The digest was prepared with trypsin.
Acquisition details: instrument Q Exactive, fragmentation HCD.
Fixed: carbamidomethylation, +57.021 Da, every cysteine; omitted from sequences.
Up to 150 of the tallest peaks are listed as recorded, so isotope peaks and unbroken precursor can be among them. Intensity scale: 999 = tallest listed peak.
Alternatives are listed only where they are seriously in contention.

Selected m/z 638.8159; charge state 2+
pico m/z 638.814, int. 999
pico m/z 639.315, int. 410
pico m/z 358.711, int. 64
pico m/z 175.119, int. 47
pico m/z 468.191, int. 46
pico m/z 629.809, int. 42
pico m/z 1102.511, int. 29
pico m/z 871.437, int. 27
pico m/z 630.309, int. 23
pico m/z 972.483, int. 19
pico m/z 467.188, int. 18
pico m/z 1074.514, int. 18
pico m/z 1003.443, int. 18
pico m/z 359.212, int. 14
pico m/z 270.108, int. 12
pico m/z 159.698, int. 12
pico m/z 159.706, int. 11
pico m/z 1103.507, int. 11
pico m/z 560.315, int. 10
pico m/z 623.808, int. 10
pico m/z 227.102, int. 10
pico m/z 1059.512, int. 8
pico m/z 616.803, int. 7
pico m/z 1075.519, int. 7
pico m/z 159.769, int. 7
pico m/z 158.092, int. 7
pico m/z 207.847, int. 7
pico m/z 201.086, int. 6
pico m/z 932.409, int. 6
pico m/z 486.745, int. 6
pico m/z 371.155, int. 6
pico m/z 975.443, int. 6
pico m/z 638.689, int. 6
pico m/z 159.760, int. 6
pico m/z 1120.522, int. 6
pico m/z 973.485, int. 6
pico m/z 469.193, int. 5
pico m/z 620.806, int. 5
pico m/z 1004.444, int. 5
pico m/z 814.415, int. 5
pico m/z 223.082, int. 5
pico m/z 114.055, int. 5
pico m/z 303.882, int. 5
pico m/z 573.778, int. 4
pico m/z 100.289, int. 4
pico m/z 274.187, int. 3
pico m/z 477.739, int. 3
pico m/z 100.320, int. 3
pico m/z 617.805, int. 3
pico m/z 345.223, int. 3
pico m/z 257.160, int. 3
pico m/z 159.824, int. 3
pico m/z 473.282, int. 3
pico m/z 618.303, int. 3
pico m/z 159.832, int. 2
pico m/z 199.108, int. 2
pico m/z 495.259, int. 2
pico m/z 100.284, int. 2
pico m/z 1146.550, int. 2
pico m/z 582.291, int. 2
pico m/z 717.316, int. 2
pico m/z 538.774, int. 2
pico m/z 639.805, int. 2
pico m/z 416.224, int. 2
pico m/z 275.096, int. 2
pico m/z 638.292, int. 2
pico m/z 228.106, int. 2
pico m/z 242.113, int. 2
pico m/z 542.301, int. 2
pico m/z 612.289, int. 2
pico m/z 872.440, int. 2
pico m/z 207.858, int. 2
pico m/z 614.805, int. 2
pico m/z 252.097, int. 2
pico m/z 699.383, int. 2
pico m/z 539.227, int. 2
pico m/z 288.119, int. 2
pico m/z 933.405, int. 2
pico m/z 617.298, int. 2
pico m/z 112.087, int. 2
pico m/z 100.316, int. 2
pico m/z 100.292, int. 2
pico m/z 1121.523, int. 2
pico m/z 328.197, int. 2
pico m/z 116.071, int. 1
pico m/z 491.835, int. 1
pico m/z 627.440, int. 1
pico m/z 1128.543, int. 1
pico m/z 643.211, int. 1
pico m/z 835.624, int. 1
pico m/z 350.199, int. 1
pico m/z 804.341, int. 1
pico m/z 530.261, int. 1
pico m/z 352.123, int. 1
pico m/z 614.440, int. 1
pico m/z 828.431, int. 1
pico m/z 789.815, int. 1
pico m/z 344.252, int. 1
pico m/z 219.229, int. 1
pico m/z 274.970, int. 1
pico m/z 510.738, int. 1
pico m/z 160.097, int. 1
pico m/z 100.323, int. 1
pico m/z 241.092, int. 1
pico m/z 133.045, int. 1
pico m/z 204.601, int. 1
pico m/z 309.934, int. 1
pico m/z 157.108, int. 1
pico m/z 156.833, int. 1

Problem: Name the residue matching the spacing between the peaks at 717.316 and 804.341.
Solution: Gap of 87.025 observed, consistent with residue mass 87.032 for serine (S).

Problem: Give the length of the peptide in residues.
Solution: Residue count: 12.

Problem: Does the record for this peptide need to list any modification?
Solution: Yes (acetylation on the N-terminus).

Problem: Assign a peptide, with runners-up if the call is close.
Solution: [+42.0106]-ASSTGDRSQAVR
Match confidence: confident
Other contenders: none found

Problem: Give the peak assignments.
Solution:
ion	m/z
imm. R-NH3	112.087
b_1	114.055
y_1-H2O	157.108
y_1-NH3	158.092
y_1	175.119
b_2	201.086
y_2-NH3	257.160
b_3-H2O	270.108
y_2	274.187
b_3	288.119
y_3-NH3	328.197
y_3	345.223
y_6-NH3++	350.199
y_6++	358.711
y_6++ 13C	359.212
b_4-H2O	371.155
y_7++	416.224
y_4	473.282
y_9-NH3++	486.745
y_9++	495.259
y_10-NH3++	530.261
y_10++	538.774
y_5-H2O	542.301
y_5	560.315
y_11-NH3++	573.778
y_11++	582.291
parent-H2O++	629.809
parent-H2O++ 13C	630.309
parent++	638.814
parent++ 13C	639.315
y_6-NH3	699.383
b_7	717.316
b_8	804.341
y_7-NH3	814.415
y_8-NH3	871.437
y_8-NH3 13C	872.440
b_9	932.409
b_9 13C	933.405
y_9-NH3	972.483
y_9-NH3 13C	973.485
a_10	975.443
b_10	1003.443
b_10 13C	1004.444
y_10-NH3	1059.512
a_11	1074.514
a_11 13C	1075.519
b_11	1102.511
b_11 13C	1103.507
y_11-NH3	1146.550

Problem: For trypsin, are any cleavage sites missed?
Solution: missed=1; after R7.